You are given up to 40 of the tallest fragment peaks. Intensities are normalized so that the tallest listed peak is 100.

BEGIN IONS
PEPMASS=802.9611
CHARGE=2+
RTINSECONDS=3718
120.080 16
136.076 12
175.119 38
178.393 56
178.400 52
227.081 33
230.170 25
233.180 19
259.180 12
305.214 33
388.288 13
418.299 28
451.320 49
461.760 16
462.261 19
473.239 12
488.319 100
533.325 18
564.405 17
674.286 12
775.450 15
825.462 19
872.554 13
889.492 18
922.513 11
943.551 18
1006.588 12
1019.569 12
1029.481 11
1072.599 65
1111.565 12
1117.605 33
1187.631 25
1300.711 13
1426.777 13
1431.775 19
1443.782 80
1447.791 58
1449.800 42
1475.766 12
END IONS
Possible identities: {"(+304.21)-LDELNIDLSLR": 0.99}
PTMs: a TMTpro tag on the N-terminus
Molecular formula: C64[13C]7H122N16[15N]2O23
Precursor error: -1.8 ppm
Share of listed intensity explained: 36%
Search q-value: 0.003
Precursor neutral mass: 1603.908 Da
Stretches of unproven order: I6-D7, L8-L10
Assigned peaks:
175.119 y1
488.319 y4
943.551 y8
1072.599 y9
1187.631 y10
418.299 b1
533.325 b2
775.450 b4
889.492 b5
1117.605 b7
305.214 whole tag

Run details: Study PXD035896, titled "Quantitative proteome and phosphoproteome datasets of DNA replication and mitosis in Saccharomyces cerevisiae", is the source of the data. The biological source of the sample is Saccharomyces cerevisiae. The sample: strain: W303; material: cells; genotype: wild type; medium: YEPD (yeast extract, peptone, glucose); method: TMT isobaric labelling. Proteolysis: trypsin. The experiment used HCD for fragmentation.